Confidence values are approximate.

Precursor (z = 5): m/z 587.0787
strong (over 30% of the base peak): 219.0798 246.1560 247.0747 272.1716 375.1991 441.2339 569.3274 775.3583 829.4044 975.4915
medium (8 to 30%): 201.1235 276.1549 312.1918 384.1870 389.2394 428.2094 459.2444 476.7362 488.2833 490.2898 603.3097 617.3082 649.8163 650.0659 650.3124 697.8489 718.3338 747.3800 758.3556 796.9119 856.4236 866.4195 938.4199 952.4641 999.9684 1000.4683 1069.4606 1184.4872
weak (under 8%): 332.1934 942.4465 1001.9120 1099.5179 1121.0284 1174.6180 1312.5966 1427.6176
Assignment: DMAQSIYRPSKNLDKDMYGDDLEAR (99%)
Mods: none; Chemical formula: C123H195N35O44S2; Theoretical neutral mass: 2930.3539 Da; Precursor mass error: +1.1 ppm; Explained intensity: 47%; Cleavages seen: 12 of 24; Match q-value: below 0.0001; Species: Mus musculus; Observed mass: 2930.357 Da
Peak identities: int(SI) 201.1235, a2 219.0798, y2 246.1560, b2 247.0747, y3 375.1991, y4 488.2833, y5 603.3097, y6 718.3338, y7 775.3583, y21+++ 829.4044, y8 938.4199, y9 1069.4606, y10 1184.4872, y12 1427.6176

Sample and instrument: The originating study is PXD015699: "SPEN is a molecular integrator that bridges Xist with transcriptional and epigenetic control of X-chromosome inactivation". The analysed material came from Mus musculus. Experimental condition: material: nuclear extract; extract: GFP-trap immunoprecipitate. The sample was digested using trypsin. Note that the data were acquired on Q Exactive HF-X with HCD fragmentation.